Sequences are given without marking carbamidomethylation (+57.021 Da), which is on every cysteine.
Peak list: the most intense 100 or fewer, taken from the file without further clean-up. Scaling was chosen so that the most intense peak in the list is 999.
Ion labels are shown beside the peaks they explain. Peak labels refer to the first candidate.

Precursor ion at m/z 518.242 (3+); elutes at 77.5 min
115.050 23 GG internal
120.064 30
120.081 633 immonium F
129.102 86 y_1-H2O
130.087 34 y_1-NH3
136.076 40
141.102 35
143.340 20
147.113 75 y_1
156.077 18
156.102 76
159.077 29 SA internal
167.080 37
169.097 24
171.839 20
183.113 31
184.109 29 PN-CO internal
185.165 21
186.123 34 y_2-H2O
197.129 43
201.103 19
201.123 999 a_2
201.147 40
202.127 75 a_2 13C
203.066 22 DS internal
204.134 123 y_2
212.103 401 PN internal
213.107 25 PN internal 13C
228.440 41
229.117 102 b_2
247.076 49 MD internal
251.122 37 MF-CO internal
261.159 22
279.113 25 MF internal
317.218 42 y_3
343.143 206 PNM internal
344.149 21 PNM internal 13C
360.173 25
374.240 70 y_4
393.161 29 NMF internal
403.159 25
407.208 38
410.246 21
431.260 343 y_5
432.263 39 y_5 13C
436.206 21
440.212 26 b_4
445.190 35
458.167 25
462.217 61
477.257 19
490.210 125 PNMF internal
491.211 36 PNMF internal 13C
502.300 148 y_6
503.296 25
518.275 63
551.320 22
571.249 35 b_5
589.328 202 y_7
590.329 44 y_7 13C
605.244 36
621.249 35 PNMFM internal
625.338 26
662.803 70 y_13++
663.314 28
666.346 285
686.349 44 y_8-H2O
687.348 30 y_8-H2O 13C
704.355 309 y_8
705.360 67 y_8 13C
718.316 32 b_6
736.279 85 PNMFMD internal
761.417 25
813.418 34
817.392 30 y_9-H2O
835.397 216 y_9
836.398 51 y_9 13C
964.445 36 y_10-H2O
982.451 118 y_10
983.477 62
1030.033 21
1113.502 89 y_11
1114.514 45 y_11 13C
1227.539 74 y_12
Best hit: DIPNMFMDSAGGLGK (secure, 99%)
PTMs: none; Formula: C66H105N17O22S2; Theoretical neutral mass: 1551.7062 Da; Bond coverage: 13 of 14; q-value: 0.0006; Protein: Erlin-2 (Erlin2, B5DEH2); Position in protein: 300-314

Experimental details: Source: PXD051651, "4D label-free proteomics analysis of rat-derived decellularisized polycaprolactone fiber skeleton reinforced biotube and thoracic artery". This one is from Rattus norvegicus. Recorded for this sample: material: decellularized polycaprolactone fiber reinforced biotube. Enzyme used for proteolysis: trypsin. Instrument and fragmentation method: Orbitrap Fusion, HCD.